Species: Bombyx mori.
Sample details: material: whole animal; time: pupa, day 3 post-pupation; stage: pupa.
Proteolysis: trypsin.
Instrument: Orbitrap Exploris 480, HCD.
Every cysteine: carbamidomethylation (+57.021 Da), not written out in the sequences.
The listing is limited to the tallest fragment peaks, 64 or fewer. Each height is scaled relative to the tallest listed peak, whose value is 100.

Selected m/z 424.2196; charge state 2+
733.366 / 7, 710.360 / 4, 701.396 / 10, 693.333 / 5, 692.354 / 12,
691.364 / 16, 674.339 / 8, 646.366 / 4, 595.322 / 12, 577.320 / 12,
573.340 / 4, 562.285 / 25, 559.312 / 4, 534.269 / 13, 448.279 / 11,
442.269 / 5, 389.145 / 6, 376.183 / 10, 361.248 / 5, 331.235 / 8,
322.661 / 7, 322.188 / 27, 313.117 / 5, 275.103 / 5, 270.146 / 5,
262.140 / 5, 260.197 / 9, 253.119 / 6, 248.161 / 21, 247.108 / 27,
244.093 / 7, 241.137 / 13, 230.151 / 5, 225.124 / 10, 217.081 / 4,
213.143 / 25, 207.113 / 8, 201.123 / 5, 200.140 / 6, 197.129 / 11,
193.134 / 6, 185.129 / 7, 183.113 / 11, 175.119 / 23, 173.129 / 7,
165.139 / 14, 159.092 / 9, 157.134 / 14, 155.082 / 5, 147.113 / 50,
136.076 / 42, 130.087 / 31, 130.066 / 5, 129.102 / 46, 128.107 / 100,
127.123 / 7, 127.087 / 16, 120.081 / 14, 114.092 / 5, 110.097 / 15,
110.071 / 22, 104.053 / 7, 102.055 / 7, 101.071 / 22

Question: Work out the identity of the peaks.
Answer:
147.11 y1+
129.10 y1-H2O+
136.08 Y immonium
130.09 y1-NH3+
247.11 a2+
101.07 Q immonium
260.20 y2+
331.24 y3+
389.15 b3+
230.15 y4++
275.10 b2+
442.27 y4-NH3+
573.34 y5+

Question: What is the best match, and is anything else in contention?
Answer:
1. [Gln->pyro-Glu]-QYNQALK [0.99]

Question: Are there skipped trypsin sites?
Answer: Missed sites: 0.

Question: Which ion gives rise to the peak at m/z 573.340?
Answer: What appears at m/z 573.340 is y5+, namely the last 5 residues (NQALK), charge 1+.

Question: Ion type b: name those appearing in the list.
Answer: b2 and b3.